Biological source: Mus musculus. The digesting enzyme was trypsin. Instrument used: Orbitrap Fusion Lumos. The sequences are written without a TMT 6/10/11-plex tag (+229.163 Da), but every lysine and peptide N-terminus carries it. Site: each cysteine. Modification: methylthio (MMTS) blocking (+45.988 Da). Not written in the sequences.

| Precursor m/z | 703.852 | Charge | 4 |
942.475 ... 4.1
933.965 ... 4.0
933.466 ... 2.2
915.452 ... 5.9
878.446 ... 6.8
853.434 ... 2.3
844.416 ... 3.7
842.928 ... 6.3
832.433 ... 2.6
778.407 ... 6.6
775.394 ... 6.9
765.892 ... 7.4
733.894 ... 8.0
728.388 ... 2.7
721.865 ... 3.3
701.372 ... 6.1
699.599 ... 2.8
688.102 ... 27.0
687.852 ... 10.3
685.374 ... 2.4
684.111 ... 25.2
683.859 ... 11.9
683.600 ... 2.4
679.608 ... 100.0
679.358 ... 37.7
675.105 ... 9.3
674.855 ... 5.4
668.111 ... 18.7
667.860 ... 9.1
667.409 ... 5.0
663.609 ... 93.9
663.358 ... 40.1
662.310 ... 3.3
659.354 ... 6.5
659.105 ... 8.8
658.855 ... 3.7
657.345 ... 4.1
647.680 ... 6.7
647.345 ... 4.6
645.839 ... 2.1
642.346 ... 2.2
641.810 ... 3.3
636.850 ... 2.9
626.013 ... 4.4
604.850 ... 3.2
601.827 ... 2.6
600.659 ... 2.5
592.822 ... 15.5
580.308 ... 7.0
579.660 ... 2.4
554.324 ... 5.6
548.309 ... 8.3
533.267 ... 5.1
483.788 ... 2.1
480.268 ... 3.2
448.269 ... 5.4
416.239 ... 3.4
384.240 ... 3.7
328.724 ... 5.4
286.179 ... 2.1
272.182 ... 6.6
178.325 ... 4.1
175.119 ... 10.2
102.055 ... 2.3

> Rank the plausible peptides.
{"RANLM[+15.9949]QAEIEELRAS[+79.9663]LEQTER": "high"}

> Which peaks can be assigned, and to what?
{"102.055": "Imm-E", "175.119": "y1", "286.179": "b3++", "416.239": "b5++", "480.268": "b6++", "533.267": "y4", "554.324": "b3-NH3", "580.308": "b8++", "592.822": "y10-H3PO4++", "600.659": "b13+++", "636.850": "b9++", "641.810": "y10++", "657.345": "y11-H3PO4++", "662.310": "y5", "667.409": "b4-NH3", "679.358": "p-H3PO4++++", "679.608": "p-H3PO4++++ isotope", "687.852": "p-CH4SO++++", "688.102": "p-CH4SO++++ isotope", "699.599": "p-NH3++++", "701.372": "b10++", "721.865": "y12-H3PO4++", "765.892": "b11++", "775.394": "y6", "778.407": "y13-H3PO4++", "842.928": "y14-H3PO4++", "844.416": "y7-H3PO4", "878.446": "y15-H3PO4++", "915.452": "y8-H3PO4", "942.475": "y16-H3PO4++"}

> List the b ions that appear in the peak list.
b3, b5, b6, b8, b9, b10, b11 and b13.

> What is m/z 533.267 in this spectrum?
At m/z 533.267 the ion is y4, which denotes the last 4 residues (QTER), charge 1+.

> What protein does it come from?
Myosin-4 (Myh4, Q5SX39), residues 1681 to 1701.

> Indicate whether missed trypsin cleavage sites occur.
2 skipped, after R1 and R13.